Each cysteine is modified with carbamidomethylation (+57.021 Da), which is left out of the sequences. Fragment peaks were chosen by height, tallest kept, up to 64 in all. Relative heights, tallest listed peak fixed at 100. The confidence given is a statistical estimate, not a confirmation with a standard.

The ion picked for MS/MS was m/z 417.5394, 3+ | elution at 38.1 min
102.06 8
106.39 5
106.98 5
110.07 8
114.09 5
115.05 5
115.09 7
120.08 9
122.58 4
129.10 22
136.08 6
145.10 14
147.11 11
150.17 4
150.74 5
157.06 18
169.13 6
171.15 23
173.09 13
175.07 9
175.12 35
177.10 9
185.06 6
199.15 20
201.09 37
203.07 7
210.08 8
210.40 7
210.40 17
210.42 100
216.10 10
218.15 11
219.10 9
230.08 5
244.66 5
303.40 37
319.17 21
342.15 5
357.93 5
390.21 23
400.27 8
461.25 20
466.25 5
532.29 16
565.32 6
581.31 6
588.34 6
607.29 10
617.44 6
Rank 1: TASQETTAAAGSR
Probability: 0.99
Modifications: none
Molecular formula: C48H83N17O22
Calculated mass: 1249.5899 Da
Precursor error: +5.2 ppm
Share of listed intensity explained: 25%
Cleavages seen: 6 of 12
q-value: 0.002
From protein: Ornithine aminotransferase, mitochondrial (Oat, Q9VW26)
Residues: 21-33
Protein's organism: Drosophila melanogaster
Ion assignments: immonium E = 102.06, a2 = 145.10, b2 = 173.09, y1 = 175.12, internal-AGS = 216.10, y3 = 319.17, y4 = 390.21, y5 = 461.25, y6 = 532.29

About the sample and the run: Taxonomy: Drosophila melanogaster. Proteolysis: trypsin. The method of fragmentation was HCD.